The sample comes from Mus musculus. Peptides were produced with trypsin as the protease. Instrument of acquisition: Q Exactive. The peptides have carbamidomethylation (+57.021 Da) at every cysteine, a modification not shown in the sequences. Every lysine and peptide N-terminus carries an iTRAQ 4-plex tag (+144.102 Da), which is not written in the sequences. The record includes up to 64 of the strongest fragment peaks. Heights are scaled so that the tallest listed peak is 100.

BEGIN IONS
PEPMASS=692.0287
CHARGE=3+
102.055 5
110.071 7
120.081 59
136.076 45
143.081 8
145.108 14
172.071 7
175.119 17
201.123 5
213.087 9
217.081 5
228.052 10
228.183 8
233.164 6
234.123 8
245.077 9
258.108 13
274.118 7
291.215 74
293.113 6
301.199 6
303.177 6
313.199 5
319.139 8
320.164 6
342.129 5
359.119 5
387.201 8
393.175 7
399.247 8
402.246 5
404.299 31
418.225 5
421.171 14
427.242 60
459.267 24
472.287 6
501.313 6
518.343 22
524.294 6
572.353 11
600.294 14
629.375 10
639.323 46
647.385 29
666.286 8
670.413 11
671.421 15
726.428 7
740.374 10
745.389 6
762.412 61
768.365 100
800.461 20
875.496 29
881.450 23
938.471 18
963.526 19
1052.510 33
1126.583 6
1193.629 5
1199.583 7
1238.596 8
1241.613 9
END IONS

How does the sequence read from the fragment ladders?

Precursor m/z = 692.0287, charge = 3+, neutral mass = 2073.064 Da.

Reading the y ions from the C-terminus, with water plus a proton (19.018) as the start:
y1 291.215: +272.197 = K(+144.10)
y2 404.299: +113.084 = L/I
y3 518.343: +114.044 = N
y4 647.385: +129.042 = E
y5 762.412: +115.027 = D
y6 875.496: +113.084 = L/I
y ion 1193.629: +318.133 = an open gap
Step from the final y ion to the whole peptide (MH+): 880.44 = an open gap

b series read N-terminus first; origin at a proton (1.007):
b2 313.199: +312.192 = a mass that would fit A + P, after taking off the terminal +144.10
b3 427.242: +114.043 = N
b4 524.294: +97.052 = P
b5 639.323: +115.029 = D
b6 768.365: +129.042 = E
b7 881.450: +113.085 = L/I
b8 938.471: +57.021 = G
b9 1052.510: +114.039 = N
b10 1199.583: +147.073 = F

Putting the steps together: <312.192>NPDELGNFLDENLK. This is not a full sequence. L is written for L/I.

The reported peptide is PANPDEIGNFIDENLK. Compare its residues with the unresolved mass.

[+144.1021]-PA accounts for the 312.192 gap (calc. 312.192).
The whole peptide comes to 2073.062 Da, against 2073.064 measured.

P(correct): 99%
Annotation: Imm-E 102.055; Imm-F 120.081; intact tag 145.108; int. GN 172.071; int. PD 213.087; int. DE-CO 217.081; int. DE 245.077; y1 291.215; b2 313.199; int. GNF 319.139; int. PDE 342.129; int. DEN 359.119; a3 399.247; y2 404.299; b3 427.242; y3-NH3 501.313; y3 518.343; b4 524.294; y4-H2O 629.375; b5 639.323; y4 647.385; a6 740.374; y5-NH3 745.389; y5 762.412; b6 768.365; y6 875.496; b7 881.450; b8 938.471; b9 1052.510; y9 1193.629; b10 1199.583